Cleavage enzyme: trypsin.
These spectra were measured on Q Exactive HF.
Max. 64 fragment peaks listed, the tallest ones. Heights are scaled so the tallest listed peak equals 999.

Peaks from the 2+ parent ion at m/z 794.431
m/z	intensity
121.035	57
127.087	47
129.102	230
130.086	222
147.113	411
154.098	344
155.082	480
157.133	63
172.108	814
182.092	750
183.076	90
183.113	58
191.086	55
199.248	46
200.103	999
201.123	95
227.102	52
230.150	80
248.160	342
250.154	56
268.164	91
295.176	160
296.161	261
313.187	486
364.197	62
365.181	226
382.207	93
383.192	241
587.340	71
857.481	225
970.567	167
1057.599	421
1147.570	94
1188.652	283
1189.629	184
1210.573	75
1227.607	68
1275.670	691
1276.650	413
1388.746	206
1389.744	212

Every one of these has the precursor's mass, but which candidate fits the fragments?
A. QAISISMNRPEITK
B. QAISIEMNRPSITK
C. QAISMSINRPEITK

QAISMSINRPEITK, choice C.

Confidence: near certain, 99%
Annotation: 129.102 is y(1)-H2O; 130.086 is y(1)-NH3; 147.113 is y(1); 172.108 is a(2); 182.092 is b(2)-H2O; 183.076 is b(2)-NH3; 183.113 is int. IS-H2O; 200.103 is b(2); 201.123 is int. IS; 227.102 is int. PE; 230.150 is y(2)-H2O; 248.160 is y(2); 295.176 is b(3)-H2O; 296.161 is b(3)-NH3; 313.187 is b(3); 382.207 is b(4)-H2O; 383.192 is b(4)-NH3; 587.340 is y(5); 857.481 is y(7); 970.567 is y(8); 1057.599 is y(9); 1188.652 is y(10); 1227.607 is b(11); 1275.670 is y(11); 1388.746 is y(12); 1389.744 is y(12) isotope